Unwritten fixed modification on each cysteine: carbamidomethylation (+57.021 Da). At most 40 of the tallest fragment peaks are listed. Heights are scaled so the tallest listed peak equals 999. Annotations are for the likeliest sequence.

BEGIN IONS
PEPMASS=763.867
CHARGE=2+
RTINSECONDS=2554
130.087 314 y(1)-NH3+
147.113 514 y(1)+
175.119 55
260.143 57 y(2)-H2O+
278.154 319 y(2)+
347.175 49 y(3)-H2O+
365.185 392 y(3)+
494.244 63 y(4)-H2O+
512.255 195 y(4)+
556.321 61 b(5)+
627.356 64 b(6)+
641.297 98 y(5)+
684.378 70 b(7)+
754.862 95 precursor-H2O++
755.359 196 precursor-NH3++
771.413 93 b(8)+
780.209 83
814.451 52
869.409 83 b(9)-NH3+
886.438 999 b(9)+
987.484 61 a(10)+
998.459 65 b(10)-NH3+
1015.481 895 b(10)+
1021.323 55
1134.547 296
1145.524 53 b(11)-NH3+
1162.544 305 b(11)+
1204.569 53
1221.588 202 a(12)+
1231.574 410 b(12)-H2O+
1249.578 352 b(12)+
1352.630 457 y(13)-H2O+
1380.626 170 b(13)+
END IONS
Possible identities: {"RLTGQAGSDEFSMK": "high"}
PTMs: none
Chemical formula: C63H103N19O23S
Calculated monoisotopic mass: 1525.7195 Da
Cleavages seen: 9 of 13
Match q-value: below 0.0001
Protein: Far upstream element-binding protein 2 (KK1_009560, A0A151TTG5)
Residues: 120-133
Precursor neutral mass: 1525.719 Da
Order not fixed by the main ion series: R1-Q5

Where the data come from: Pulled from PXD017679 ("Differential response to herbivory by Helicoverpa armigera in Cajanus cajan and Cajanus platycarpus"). The sample material stems from Cajanus cajan. Proteolysis: trypsin. Measured on Q Exactive HF.